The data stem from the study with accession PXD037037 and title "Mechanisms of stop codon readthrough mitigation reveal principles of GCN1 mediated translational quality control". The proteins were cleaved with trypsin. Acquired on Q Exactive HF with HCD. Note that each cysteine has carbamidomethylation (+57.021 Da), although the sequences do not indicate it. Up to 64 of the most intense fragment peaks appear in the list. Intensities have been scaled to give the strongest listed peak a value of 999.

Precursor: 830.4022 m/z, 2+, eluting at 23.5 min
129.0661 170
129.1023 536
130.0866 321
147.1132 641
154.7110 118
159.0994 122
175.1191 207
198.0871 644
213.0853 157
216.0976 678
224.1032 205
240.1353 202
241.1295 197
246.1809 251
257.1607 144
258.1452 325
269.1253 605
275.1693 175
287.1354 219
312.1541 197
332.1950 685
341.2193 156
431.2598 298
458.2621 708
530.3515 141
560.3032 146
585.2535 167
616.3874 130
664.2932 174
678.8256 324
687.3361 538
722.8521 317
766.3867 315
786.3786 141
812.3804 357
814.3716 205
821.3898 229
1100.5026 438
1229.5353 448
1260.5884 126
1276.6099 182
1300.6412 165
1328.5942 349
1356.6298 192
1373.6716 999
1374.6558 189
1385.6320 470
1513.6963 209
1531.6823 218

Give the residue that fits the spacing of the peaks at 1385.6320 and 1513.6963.
A residue mass of 128.0586, that of glutamine (Q), matches the observed gap of 128.0643.

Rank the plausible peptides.
GASAPAASRSEDEVGQK
Estimated probability: 0.99

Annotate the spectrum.
mz,ion
1373.67,y13
332.20,y3
216.10,b3
198.09,b3-H2O
147.11,y1
269.13,b4-H2O
687.34,y13++
129.10,y1-H2O
1385.63,b15
1229.54,b13
1100.50,b12
1328.59,b14
258.15,y2-NH3
678.83,y13-NH3++
130.09,y1-NH3
722.85,y14++
431.26,y4
821.39,precursor-H2O++
287.14,b4
1513.70,b16
240.14,internal APA
1356.63,y13-NH3
1276.61,y12
275.17,y2
129.07,b2
560.30,y5
257.16,y2-H2O